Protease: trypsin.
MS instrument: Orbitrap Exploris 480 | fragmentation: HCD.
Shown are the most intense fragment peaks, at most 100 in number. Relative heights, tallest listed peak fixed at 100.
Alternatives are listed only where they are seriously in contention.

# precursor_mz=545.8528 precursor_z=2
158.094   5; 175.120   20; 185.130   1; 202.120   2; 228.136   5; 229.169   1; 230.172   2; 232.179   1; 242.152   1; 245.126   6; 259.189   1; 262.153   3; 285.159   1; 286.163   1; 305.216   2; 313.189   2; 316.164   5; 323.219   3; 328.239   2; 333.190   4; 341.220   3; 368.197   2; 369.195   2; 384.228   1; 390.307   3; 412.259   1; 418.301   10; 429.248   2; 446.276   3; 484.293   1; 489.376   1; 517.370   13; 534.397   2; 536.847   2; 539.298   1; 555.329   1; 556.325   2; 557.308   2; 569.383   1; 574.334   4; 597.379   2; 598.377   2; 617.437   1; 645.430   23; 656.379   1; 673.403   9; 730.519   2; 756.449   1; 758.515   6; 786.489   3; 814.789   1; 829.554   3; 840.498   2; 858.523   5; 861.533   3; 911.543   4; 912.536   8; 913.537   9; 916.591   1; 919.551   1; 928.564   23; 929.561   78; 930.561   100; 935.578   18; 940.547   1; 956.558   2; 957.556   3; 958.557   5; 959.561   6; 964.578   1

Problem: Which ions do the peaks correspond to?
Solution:
y1-NH3: 158.09
y1: 175.12
y2-NH3: 245.13
y2: 262.15
cleaved tag: 305.22
QIA internal: 313.19
y3-NH3: 316.16
y3: 333.19
VQI internal: 341.22
a1: 390.31
VQIA internal: 412.26
b1: 418.30
y4-NH3: 429.25
y4: 446.28
a2: 489.38
b2: 517.37
parent-H2O++: 536.85
y5-H2O: 556.33
y5-NH3: 557.31
y5: 574.33
a3: 617.44
b3: 645.43
y6-NH3: 656.38
y6: 673.40
a4: 730.52
b4: 758.52
b5: 829.55
b6: 916.59

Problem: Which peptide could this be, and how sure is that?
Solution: (tmtpro)-LVQIASR (0.99)

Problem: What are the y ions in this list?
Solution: y1, y2, y3, y4, y5 and y6.

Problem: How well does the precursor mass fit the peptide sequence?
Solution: Theoretical m/z 545.8488; mass error +7.3 ppm.

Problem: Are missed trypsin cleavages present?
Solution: No missed sites.

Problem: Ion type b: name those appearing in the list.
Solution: b1, b2, b3, b4, b5 and b6.